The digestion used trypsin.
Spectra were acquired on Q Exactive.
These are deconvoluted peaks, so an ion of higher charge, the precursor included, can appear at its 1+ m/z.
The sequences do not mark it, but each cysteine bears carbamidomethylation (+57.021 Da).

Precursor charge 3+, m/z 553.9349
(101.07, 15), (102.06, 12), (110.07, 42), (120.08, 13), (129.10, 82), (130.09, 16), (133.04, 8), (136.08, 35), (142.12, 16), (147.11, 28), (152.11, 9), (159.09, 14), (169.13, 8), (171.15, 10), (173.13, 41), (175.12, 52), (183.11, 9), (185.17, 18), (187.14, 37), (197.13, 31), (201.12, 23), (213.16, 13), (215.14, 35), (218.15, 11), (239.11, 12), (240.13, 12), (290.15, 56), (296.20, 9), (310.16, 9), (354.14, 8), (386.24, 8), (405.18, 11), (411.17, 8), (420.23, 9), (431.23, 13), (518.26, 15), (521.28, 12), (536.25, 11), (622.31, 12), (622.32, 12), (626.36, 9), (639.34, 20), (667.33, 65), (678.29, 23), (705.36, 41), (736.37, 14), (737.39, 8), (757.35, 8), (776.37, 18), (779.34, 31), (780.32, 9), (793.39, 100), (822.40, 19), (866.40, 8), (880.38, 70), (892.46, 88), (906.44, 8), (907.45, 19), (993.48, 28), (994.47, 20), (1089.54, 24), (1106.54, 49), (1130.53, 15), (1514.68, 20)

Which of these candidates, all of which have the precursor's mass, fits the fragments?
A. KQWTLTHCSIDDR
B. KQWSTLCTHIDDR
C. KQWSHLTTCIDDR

Choice C (KQWSHLTTCIDDR).

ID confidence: 99%
Fragment matches:
y7	880.38
b5	667.33
y2	290.15
y1	175.12
imm(H)	110.07
y6	779.34
y5	678.29
a5	639.34
y12-17	1514.68
y9	1130.53
imm(Q)	101.07
y4	518.26
imm(W)	159.09
b2-18(2+)	120.08
b2-17	240.13
y3	405.18
imm(C(cam))	133.04
y12-18(2+)	757.35